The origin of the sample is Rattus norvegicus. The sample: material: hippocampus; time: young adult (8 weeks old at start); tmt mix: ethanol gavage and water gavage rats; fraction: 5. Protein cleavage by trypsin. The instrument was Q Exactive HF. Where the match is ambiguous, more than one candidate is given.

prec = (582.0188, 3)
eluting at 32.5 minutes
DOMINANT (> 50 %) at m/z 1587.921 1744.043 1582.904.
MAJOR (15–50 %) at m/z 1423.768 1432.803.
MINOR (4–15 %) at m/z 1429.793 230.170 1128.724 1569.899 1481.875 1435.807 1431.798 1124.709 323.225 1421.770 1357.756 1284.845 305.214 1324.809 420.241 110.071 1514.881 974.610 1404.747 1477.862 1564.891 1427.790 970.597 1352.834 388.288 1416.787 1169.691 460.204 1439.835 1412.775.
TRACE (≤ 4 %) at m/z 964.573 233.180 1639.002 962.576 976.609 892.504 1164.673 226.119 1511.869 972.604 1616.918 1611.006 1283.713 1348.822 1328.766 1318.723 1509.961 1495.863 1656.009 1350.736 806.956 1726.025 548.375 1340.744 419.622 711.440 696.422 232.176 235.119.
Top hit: (tmtpro)-DK(tmtpro)K(tmtpro)PQES, probability 0.90
Precursor error: -0.2 ppm | Intensity explained: 20% | Cleavages seen: 5 of 6 | From protein: Band 4.1-like protein 1 (Epb41l1, Q9WTP0) | Protein's organism: Rattus norvegicus | Order not fixed by the main ion series: P4-Q5
Peaks accounted for:
mz,ion
1744.043,precursor+
1284.845,b3+
305.214,tag ion
1324.809,y6+
420.241,b1+
460.204,y4+
1639.002,b6+
892.504,y5+
1611.006,a6+
1509.961,b5+